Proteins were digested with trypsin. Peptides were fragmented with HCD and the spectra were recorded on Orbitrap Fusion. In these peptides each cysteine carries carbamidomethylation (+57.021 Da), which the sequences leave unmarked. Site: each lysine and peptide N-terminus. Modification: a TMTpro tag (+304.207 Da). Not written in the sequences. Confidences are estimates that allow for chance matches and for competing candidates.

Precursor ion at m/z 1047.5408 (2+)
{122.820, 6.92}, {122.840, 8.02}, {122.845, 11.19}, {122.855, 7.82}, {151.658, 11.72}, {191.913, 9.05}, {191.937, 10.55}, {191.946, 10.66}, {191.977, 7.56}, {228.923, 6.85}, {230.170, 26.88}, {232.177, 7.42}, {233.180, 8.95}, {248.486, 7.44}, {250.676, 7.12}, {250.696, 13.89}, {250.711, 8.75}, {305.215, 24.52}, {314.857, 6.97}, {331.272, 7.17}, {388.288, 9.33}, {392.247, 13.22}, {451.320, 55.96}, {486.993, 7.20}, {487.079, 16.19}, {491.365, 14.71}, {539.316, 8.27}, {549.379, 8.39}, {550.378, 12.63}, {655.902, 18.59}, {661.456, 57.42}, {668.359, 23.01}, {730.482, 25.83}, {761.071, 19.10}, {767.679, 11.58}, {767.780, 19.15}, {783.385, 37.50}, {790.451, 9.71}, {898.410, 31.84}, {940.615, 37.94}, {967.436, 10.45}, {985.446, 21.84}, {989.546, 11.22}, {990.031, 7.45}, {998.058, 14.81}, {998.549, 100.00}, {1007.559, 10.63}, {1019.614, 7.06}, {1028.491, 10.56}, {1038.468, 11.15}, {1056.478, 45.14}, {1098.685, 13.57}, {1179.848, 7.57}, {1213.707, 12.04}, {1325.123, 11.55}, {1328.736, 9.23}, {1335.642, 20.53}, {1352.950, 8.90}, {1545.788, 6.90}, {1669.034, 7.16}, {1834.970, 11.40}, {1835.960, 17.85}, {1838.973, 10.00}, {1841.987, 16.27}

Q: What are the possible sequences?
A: {"SFEDDSAPLS[+79.9663]PLK": "99%"}

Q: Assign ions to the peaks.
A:
* 305.215 = tag ion
* 392.247 = b1+
* 451.320 = y1+
* 539.316 = b2+
* 661.456 = y3+
* 668.359 = b3+
* 730.482 = y4-H3PO4+
* 783.385 = b4+
* 898.410 = b5+
* 940.615 = y6-H3PO4+
* 967.436 = b6-H2O+
* 985.446 = b6+
* 998.549 = prec-H3PO4++
* 1028.491 = a7+
* 1038.468 = b7-H2O+
* 1056.478 = b7+
* 1098.685 = y8-H3PO4+
* 1213.707 = y9-H3PO4+
* 1328.736 = y10-H3PO4+
* 1335.642 = b10-H3PO4+
* 1545.788 = b12-H3PO4+

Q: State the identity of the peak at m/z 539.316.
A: The ion b2+ gives the peak at m/z 539.316; it corresponds to the first 2 residues (SF), charge 1+.